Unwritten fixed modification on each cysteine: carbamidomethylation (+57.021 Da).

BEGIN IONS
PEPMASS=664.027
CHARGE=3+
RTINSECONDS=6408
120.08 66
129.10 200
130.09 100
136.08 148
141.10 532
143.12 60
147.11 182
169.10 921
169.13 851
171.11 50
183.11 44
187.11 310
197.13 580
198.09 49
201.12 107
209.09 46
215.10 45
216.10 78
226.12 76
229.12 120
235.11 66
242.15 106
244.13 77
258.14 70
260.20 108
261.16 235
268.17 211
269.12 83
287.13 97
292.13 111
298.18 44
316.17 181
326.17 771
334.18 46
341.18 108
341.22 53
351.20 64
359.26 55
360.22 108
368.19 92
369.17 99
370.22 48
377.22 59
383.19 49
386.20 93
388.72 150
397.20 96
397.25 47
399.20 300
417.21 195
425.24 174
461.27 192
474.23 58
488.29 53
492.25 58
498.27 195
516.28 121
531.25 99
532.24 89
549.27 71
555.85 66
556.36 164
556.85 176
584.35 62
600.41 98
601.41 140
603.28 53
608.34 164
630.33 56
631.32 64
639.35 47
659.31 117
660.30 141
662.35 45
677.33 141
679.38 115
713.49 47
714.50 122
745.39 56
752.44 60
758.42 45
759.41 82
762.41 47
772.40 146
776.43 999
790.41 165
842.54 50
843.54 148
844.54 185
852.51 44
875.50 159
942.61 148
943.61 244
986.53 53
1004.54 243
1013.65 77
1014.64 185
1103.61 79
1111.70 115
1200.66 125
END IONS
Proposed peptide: QSAVYAGLPVEVPAFTVNK
Estimated confidence: 99%
Formula: C92H144N22O27; Calculated monoisotopic mass: 1989.0571 Da; Bonds covered: 16 of 18; Neutral mass: 1989.059 Da
Peak identities: [(120.08, "immonium F"), (129.10, "y1-H2O"), (130.09, "y1-NH3"), (136.08, "immonium Y"), (147.11, "y1"), (198.09, "b2-H2O"), (216.10, "b2"), (242.15, "AGL internal"), (244.13, "y2-NH3"), (258.14, "SAV internal"), (261.16, "y2"), (268.17, "GLP internal"), (269.12, "b3-H2O"), (287.13, "b3"), (292.13, "YAG internal"), (316.17, "PAF internal"), (326.17, "PVE internal"), (334.18, "AVY internal"), (360.22, "y3"), (368.19, "b4-H2O"), (369.17, "b4-NH3"), (386.20, "b4"), (388.72, "y7 2+"), (417.21, "PAFT internal"), (425.24, "PVEV internal"), (461.27, "y4"), (516.28, "PAFTV internal"), (531.25, "b5-H2O"), (532.24, "b5-NH3"), (549.27, "b5"), (603.28, "b6-NH3"), (608.34, "y5"), (630.33, "PAFTVN internal"), (659.31, "b7-H2O"), (660.30, "b7-NH3"), (662.35, "y6-NH3"), (677.33, "b7"), (679.38, "y6"), (758.42, "y7-H2O"), (759.41, "y7-NH3"), (762.41, "a8"), (772.40, "b8-H2O"), (776.43, "y7"), (790.41, "b8"), (875.50, "y8"), (986.53, "b10"), (1004.54, "y9"), (1103.61, "y10"), (1200.66, "y11")]

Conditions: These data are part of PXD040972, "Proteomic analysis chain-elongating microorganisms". Sample conditions: organism: Clostridium kluyveri-dominated enrichment culture; material: cell pellet; medium: mineral medium. The proteins had been digested by trypsin. Mass spectrometer Q Exactive, fragmentation HCD.